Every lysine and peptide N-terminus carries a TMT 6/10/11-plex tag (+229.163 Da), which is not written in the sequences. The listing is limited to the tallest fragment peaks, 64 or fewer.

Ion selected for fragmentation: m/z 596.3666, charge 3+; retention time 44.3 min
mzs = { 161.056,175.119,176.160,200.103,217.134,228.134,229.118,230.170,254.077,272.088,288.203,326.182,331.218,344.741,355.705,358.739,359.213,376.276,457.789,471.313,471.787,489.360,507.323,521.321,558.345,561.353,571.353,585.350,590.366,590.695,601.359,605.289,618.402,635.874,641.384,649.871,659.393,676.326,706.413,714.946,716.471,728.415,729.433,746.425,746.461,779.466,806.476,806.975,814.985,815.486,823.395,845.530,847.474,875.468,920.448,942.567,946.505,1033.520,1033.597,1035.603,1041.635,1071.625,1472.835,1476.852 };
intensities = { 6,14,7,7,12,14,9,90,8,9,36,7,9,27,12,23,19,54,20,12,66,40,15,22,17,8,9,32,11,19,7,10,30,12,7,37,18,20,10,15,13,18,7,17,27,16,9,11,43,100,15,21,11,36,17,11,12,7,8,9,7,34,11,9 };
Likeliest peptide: EKPEVQELK (0.99)
Mods: only the fixed ones | Monoisotopic mass: 1786.0809 Da | Cleavages seen: 7 of 8 | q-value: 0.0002 | Observed mass: 1786.078 Da | Order taken from the database: P3-E4
Peak identities:
230.170 cleaved tag
331.218 a(1)
358.739 b(2)++
359.213 b(1)
376.276 y(1)
471.787 b(4)++
489.360 y(2)
521.321 b(5)++
585.350 b(6)++
590.366 p-H2O+++
590.695 p-NH3+++
618.402 y(3)
649.871 b(7)++
706.413 b(8)++
714.946 y(8)++
716.471 b(2)
729.433 y(4)-NH3
746.461 y(4)
845.530 y(5)
942.567 b(4)
1041.635 b(5)
1071.625 y(7)

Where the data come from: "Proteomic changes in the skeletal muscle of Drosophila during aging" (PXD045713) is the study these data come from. Sample origin: Drosophila melanogaster. Sample conditions: run type: fraction series; strain: w1118; material: thorax (skeletal muscle), male; mixed conditions: age 1 week and 8 weeks; fraction: 12. The proteins were cleaved with trypsin. Peptides were fragmented with HCD and the spectra were recorded on Orbitrap Fusion.